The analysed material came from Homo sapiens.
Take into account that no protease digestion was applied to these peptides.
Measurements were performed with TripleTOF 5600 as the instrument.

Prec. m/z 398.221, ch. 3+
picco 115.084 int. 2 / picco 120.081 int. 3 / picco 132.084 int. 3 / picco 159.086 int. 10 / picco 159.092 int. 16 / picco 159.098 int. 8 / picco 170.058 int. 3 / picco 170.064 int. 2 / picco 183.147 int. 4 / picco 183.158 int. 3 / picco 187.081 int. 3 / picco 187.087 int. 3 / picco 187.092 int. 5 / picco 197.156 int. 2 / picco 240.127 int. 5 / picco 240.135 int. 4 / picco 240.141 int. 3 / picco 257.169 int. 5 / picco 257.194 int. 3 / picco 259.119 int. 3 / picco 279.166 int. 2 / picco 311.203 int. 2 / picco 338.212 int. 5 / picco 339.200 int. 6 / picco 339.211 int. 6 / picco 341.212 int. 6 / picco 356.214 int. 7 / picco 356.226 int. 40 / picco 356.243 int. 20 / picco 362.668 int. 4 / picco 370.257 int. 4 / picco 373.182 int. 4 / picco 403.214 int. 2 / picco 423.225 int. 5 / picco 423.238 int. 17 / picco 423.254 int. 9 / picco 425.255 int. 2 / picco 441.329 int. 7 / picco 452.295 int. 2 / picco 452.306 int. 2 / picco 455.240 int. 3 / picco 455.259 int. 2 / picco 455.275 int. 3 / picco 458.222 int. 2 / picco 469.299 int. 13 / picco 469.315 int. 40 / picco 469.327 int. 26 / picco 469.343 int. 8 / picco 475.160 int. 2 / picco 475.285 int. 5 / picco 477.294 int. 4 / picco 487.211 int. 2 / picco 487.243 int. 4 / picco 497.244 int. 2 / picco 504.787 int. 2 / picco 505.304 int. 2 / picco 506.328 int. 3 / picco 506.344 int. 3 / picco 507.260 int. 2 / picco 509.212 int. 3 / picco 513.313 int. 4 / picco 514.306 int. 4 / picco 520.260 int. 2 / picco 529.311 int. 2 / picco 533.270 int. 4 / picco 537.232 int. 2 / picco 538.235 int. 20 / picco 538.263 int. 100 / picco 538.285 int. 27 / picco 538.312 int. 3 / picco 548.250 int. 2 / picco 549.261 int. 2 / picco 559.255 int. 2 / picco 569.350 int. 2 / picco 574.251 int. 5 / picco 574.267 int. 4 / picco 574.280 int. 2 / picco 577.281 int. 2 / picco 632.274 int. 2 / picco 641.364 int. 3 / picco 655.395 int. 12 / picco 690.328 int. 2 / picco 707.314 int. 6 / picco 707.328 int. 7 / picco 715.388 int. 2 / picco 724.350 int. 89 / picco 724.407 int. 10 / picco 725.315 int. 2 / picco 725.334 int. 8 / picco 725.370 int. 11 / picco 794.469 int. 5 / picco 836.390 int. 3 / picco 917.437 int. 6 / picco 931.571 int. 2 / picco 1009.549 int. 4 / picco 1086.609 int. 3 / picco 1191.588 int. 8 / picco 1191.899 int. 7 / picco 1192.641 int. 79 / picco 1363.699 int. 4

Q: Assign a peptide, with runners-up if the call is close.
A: KQVLWDRTF, very strong

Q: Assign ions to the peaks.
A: 120.08 (b2-H2O++), 159.09 (immonium W), 240.14 (b2-NH3), 257.17 (b2), 338.21 (b3-H2O), 339.20 (b3-NH3), 356.23 (b3), 362.67 (y5++), 373.18 (internal DRT), 423.24 (y3), 452.30 (b4-NH3), 455.26 (b7-NH3++), 458.22 (internal WDR), 469.32 (b4), 514.31 (b8++), 520.26 (y4-H2O), 538.26 (y4), 655.40 (b5), 707.31 (y5-NH3), 724.35 (y5), 1009.55 (b8-H2O), 1192.64 (prec)

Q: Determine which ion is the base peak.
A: m/z 538.263 represents y4, namely the last 4 residues (DRTF), charge 1+.

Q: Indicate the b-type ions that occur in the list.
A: b2, b3, b4, b5 and b8.

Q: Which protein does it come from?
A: Signal transducer and activator of transcription 1-alpha/beta (STAT1, P42224), residues 298 to 306.

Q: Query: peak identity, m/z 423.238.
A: Identity of m/z 423.238: y3 - the last 3 residues (RTF), charge 1+.